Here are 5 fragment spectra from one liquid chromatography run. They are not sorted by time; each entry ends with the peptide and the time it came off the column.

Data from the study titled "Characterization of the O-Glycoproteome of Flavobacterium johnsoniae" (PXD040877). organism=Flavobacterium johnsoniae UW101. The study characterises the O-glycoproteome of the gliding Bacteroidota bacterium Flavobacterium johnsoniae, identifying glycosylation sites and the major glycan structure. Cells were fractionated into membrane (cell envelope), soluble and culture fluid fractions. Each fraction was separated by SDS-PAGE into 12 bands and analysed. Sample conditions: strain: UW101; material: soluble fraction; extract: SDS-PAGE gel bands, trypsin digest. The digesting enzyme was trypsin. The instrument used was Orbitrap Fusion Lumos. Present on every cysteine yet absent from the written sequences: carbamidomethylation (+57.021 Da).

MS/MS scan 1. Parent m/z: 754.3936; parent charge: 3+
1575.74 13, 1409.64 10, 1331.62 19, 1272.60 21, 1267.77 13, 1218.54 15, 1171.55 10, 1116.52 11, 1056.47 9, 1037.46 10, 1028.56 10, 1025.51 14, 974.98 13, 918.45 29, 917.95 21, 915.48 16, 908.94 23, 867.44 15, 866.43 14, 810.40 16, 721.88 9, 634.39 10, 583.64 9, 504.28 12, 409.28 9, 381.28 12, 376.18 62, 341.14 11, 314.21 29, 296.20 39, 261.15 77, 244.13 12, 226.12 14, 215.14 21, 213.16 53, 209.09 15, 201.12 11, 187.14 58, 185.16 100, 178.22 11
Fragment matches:
mz,ion
261.15,y2 +NK
376.18,y3 +N[+0.9840]
504.28,y4 +K
1171.55,y9
1272.60,y10 +T
1409.64,y11 +H
810.40,y13^2 +PL
917.95,y16^2 +GGT
213.16,b2 +VL
314.21,b3 +T
244.13,y2-17
908.94,y16-18^2
296.20,b3-18
409.28,b4-18
185.16,a2
187.14,internal-LT-28
215.14,internal-LT
918.45,y16^2+i
Candidates, best first:
1) VLTIGGTPLHTFEDYIKN[+0.9840]NK | probable
RT (min): 36.7

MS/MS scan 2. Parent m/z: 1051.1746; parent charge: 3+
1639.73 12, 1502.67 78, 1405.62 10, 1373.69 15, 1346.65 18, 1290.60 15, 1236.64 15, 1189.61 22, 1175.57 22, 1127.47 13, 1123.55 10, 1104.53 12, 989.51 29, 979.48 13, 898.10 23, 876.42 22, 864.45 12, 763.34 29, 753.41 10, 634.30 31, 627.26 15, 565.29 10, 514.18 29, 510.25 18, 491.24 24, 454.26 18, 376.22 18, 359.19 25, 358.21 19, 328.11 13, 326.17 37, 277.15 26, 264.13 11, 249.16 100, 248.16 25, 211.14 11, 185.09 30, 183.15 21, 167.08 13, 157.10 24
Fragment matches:
mz,ion
248.16,y2 +TK
376.22,y3 +Q
491.24,y4 +D
634.30,y5 +E[+14.0157]
763.34,y6 +E
876.42,y7 +L
989.51,y8 +L
1104.53,y9 +D
1175.57,y10 +A
1290.60,y11 +D
1405.62,y12 +D
1502.67,y13 +P
1639.73,y14 +H
277.15,b2 +YL
358.21,y3-18
359.19,y3-17
249.16,a2
157.10,internal-PS-28
167.08,internal-PS-18
183.15,internal-LP-28
185.09,internal-PS
211.14,internal-LP
326.17,internal-PLD
328.11,internal-PDD
454.26,internal-PLDK
510.25,internal-PSPLD
514.18,internal-PDDAD
627.26,internal-PDDADL
Candidates, best first:
1) YLPSPLDKEGIEGIHPDDADLLEE[+14.0157]DQTK | probable
2) YLPSPLDKEGIEGIHPDDADLLE[+14.0157]EDQTK | unlikely
The site of the modification is ambiguous.
RT (min): 38.1

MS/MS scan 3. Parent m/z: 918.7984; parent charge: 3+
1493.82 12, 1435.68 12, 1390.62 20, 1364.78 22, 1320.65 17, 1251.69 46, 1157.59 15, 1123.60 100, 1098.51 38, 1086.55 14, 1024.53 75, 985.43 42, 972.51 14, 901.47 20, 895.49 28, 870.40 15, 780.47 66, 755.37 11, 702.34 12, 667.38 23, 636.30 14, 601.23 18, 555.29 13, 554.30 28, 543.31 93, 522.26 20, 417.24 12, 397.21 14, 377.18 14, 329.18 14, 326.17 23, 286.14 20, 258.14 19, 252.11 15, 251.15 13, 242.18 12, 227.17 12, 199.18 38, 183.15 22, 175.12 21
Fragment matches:
mz,ion
175.12,y1 +R
417.24,y3 +LE
554.30,y4 +H
667.38,y5 +L
780.47,y6 +I
895.49,y7 +D
1024.53,y8 +E
1123.60,y9 +V
1251.69,y10 +K
1364.78,y11 +L
1493.82,y12 +E
286.14,b3 +N[+0.9840]GL
522.26,b5 +VH
636.30,b6 +N
870.40,b8 +YA
985.43,b9 +D
1098.51,b10 +L
1390.62,b12 +YE
258.14,a3
199.18,internal-IL-28
227.17,internal-IL
242.18,internal-LK
251.15,internal-LH
252.11,internal-HN
Candidates, best first:
1) N[+0.9840]GLVHNYADLYELKVEDILHLER | confident
RT (min): 42.1

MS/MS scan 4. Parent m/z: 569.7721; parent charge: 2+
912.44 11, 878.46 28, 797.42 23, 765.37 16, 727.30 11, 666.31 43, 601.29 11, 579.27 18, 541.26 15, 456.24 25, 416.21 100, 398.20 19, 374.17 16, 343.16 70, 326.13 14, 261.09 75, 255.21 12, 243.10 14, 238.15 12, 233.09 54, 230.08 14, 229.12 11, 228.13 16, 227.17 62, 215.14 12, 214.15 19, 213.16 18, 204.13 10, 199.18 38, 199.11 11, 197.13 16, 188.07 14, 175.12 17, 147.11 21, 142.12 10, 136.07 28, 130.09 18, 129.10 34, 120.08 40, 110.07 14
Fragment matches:
mz,ion
147.11,y1 +K
204.13,y2 +G
416.21,y4 +PN[+0.9840]
579.27,y5 +Y
666.31,y6 +S
765.37,y7 +V
878.46,y8 +L
261.09,b2 +ME
374.17,b3 +L
129.10,y1-18
130.09,y1-17
398.20,y4-18
233.09,a2
213.16,internal-LV
136.07,Imm-Y
Candidates, best first:
1) MELVSYPN[+0.9840]GK | probable
RT (min): 31.0

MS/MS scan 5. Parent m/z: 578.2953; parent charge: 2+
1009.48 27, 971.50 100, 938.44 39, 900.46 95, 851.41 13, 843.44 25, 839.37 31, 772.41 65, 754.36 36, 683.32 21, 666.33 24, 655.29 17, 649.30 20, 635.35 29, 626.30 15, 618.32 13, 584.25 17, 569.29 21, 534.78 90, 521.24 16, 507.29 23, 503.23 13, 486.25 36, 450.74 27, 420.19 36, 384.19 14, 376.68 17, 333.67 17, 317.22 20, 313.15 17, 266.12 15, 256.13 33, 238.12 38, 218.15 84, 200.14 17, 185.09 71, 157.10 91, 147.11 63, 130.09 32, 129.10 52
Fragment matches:
mz,ion
147.11,y1 +K
218.15,y2 +A
317.22,y3 +V
507.29,y4 +W[+3.9949]
635.35,y5 +Q
772.41,y6 +H
843.44,y7 +A
900.46,y8 +G
450.74,y8^2
971.50,y9 +A
486.25,y9^2
534.78,y10^2 +P
185.09,b2 +SP
256.13,b3 +A
313.15,b4 +G
384.19,b5 +A
521.24,b6 +H
649.30,b7 +Q
839.37,b8 +W[+3.9949]
420.19,b8^2
938.44,b9 +V
1009.48,b10 +A
129.10,y1-18
130.09,y1-17
200.14,y2-18
618.32,y5-17
238.12,b3-18
503.23,b6-18
157.10,a2
569.29,parent-18^2
266.12,internal-HQ
Candidates, best first:
1) SPAGAHQW[+3.9949]VAK | probable
RT (min): 20.0